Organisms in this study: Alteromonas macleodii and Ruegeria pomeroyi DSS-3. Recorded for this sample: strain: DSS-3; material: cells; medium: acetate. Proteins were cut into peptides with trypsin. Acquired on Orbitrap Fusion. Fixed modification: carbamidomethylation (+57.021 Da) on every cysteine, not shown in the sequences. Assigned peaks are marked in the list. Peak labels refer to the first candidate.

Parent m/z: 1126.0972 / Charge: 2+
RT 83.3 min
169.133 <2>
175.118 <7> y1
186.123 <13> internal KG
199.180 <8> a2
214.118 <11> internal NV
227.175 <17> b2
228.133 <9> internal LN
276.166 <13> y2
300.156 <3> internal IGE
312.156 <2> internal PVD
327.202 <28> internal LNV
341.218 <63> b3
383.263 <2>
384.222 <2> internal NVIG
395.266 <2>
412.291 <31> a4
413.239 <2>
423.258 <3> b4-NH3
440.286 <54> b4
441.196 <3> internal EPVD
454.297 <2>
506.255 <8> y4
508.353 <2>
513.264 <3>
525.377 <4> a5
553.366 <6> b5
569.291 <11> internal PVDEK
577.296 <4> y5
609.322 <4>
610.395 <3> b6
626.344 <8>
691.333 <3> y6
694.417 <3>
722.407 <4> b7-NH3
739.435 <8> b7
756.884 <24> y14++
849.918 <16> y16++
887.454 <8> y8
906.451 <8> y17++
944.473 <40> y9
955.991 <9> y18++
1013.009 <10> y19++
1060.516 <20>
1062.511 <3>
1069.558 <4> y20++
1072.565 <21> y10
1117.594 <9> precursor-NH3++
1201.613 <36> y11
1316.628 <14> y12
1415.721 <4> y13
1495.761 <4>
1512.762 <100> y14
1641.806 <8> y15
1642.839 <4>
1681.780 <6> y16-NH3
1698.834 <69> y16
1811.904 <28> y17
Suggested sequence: ILNVIGEPVDEKGPVNATETR
Match probability: 99%
Modifications: none | Molecular formula: C97H163N27O34 | Mass error: -2.5 ppm | Share of listed intensity explained: 92% | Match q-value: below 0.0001 | Precursor neutral mass: 2250.180 Da | Order not shown by the fragments: P14-V15, T18-E19